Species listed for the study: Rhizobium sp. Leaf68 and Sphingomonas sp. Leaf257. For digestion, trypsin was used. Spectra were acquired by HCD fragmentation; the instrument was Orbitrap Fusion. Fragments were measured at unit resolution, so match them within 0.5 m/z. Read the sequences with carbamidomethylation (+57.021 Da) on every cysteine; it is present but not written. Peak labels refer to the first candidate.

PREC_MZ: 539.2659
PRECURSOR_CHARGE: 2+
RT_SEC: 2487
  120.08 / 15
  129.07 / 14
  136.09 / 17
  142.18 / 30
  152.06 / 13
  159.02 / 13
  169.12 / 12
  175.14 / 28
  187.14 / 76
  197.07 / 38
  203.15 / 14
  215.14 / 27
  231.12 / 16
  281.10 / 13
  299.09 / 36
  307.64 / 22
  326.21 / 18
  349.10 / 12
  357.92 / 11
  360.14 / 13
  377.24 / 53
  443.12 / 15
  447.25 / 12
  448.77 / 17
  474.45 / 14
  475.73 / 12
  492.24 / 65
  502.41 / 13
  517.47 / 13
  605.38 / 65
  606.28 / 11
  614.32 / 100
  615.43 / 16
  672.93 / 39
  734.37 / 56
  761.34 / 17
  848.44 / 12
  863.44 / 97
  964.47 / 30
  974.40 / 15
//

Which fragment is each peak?
y1 = 175.14; y3 = 377.24; y4 = 492.24; y5 = 605.38; y6 = 734.37; y7 = 863.44; y8 = 964.47; b2 = 215.14; y3-NH3 = 360.14; b2-H2O = 197.07; b3-H2O = 326.21; a2 = 187.14; y5 iso1 = 606.28

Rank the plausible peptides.
LTEEIDAMR [0.99]